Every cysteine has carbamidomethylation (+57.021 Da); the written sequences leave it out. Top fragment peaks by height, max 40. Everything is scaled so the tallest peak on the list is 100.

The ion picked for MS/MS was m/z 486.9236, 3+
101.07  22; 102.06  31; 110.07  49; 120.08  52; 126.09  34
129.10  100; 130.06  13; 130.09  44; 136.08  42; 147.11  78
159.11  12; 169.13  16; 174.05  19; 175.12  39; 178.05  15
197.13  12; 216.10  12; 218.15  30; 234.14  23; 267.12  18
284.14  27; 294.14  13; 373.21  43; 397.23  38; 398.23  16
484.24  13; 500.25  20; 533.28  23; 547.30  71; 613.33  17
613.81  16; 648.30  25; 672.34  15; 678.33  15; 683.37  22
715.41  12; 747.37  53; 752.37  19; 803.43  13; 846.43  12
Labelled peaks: 147.11 [y1], 373.21 [y3], 648.30 [y5], 747.37 [y6], 846.43 [y7], 500.25 [b5], 613.33 [b6], 129.10 [y1-18], 130.09 [y1-17], 484.24 [y4-17], 683.37 [y6-64], 159.11 [a2], 101.07 [imm(Q)], 102.06 [imm(E)]
Rank 1: VSQGQLVVM[Oxidation]QPEK
P(correct): 0.99
Intensity explained: 43%
Cleavages seen: 6 of 12
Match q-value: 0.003
Taxon: Homo sapiens
Observed mass: 1457.749 Da

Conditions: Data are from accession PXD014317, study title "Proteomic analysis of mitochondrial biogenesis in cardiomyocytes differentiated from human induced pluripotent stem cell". The study's record names Homo sapiens and Mus musculus. Experimental condition: material: iPSC-derived cardiomyocytes; time: day 13 of differentiation; extract: mitochondria-enriched protein extract. Proteolysis: trypsin. Spectrometer: Q Exactive.